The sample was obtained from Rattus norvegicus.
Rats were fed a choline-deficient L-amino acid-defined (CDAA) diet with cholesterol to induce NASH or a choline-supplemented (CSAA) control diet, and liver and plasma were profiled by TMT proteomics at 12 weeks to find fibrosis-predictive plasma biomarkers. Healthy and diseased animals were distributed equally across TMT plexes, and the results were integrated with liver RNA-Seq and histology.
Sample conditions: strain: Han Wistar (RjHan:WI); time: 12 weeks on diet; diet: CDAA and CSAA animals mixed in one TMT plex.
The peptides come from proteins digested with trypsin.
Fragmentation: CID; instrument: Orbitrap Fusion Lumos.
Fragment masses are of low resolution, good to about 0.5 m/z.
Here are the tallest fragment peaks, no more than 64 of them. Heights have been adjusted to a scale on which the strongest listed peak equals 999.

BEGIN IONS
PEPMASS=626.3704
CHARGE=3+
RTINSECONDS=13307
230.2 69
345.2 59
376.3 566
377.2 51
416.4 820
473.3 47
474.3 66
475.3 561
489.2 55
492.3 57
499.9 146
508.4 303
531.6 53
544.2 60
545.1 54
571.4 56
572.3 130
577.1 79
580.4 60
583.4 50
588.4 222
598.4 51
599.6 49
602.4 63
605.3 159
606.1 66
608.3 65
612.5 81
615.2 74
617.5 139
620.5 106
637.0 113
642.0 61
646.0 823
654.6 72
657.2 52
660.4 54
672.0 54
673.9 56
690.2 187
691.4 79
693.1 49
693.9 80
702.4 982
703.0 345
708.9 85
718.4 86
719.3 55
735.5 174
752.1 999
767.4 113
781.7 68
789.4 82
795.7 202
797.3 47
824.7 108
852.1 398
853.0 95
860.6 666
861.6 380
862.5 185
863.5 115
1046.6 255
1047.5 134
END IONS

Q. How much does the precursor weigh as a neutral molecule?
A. 1876.089 Da, from (m/z − 1.00728) × 3.

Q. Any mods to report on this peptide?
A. Yes, report a TMT 6/10/11-plex tag on the N-terminus and a TMT 6/10/11-plex tag on K9.

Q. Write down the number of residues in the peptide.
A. Peptide length = 12 residues.

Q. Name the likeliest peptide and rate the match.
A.
  [TMT6plex]-DFILAAADK[TMT6plex]WLR, probability 0.99

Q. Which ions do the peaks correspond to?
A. 345.2 b1, 416.4 y4²⁺, 492.3 b2, 580.4 y8²⁺, 605.3 b3, 606.1 b3 13C, 620.5 prec-H2O³⁺, 637.0 y9²⁺, 702.4 b9²⁺, 718.4 b4, 767.4 y11²⁺, 789.4 b5, 795.7 b10²⁺, 852.1 b11²⁺, 860.6 b6, 861.6 b6 13C, 1046.6 b8, 1047.5 b8 13C

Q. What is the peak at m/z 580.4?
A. That's y8²⁺ at m/z 580.4, in other words the last 8 residues (AAADKWLR), charge 2+.

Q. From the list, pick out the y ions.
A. y4, y8, y9 and y11.